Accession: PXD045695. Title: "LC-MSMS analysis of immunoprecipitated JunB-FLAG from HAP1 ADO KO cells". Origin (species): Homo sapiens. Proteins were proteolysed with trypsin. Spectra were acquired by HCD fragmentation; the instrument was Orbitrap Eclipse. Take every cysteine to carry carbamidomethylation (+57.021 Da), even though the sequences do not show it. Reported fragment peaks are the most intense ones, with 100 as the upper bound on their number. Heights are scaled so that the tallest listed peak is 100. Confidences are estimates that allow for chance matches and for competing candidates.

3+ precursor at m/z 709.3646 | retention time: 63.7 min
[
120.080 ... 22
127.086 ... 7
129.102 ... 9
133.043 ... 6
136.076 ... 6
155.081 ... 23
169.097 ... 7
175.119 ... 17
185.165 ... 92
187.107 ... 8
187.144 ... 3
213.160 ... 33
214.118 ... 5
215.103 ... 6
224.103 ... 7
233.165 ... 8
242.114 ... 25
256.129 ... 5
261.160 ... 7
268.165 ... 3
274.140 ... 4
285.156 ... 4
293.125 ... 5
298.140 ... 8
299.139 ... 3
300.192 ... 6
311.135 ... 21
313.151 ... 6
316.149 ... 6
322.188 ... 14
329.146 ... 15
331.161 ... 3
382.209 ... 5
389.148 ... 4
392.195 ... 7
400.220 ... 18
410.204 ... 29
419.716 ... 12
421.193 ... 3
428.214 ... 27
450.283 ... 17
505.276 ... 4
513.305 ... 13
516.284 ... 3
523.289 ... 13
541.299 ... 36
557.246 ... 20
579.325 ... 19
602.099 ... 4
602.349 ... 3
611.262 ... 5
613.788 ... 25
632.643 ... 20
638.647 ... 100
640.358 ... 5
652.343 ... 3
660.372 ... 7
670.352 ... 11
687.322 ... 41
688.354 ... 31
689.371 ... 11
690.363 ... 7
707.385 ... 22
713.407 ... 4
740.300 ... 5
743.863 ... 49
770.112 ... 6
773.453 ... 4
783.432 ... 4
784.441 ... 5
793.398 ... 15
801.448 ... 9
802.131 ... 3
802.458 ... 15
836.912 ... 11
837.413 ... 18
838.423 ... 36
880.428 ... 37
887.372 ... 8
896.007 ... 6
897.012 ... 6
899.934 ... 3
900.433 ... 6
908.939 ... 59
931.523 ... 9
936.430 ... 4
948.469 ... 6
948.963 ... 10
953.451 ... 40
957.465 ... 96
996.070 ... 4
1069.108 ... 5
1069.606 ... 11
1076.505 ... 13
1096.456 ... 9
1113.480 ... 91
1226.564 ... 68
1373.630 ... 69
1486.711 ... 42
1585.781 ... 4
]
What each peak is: 120.080 [F immonium], 127.086 [int PG-CO], 133.043 [C(cam) immonium], 155.081 [int PG], 169.097 [int SV-H2O], 175.119 [y1+], 185.165 [a2+], 187.107 [int SV], 213.160 [b2+], 224.103 [int PGS-H2O], 233.165 [int LF-CO], 242.114 [int PGS], 256.129 [int SSV-H2O], 261.160 [int LF], 268.165 [int LPG], 274.140 [int SSV], 300.192 [int SVL], 322.188 [y2+], 329.146 [int PGSS], 331.161 [int GSSV], 389.148 [int LCD], 419.716 [y6++], 421.193 [int FLC], 428.214 [int PGSSV], 450.283 [y3+], 513.305 [a6+], 523.289 [b6-H2O+], 541.299 [b6+], 557.246 [y8++], 579.325 [y4+], 613.788 [y9++], 638.647 [y16+++], 640.358 [b7+], 687.322 [y10++], 689.371 [y5-H2O+], 690.363 [y5-NH3+], 707.385 [y5+], 743.863 [y11++], 793.398 [y12++], 836.912 [y13++], 837.413 [y13++ M+1], 838.423 [y6+], 880.428 [y14++], 899.934 [y15-H2O++], 900.433 [y15-NH3++], 908.939 [y15++], 936.430 [y7-NH3+], 948.469 [y16-H2O++], 948.963 [y16-NH3++], 953.451 [y7+], 957.465 [y16++], 1096.456 [y8-NH3+], 1113.480 [y8+], 1226.564 [y9+], 1373.630 [y10+], 1486.711 [y11+], 1585.781 [y12+]
Call: VLPGSSVLFLCDMQEKFR
Estimated confidence: 0.99
Modified residues: only the fixed ones; Elemental formula: C95H152N24O27S2; Theoretical neutral mass: 2125.0700 Da; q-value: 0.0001; Source protein: Isochorismatase domain-containing protein 2 (ISOC2, Q96AB3); Residues: 11-28; Species: Homo sapiens; Observed mass: 2125.072 Da; Order not shown by the fragments: V1-L2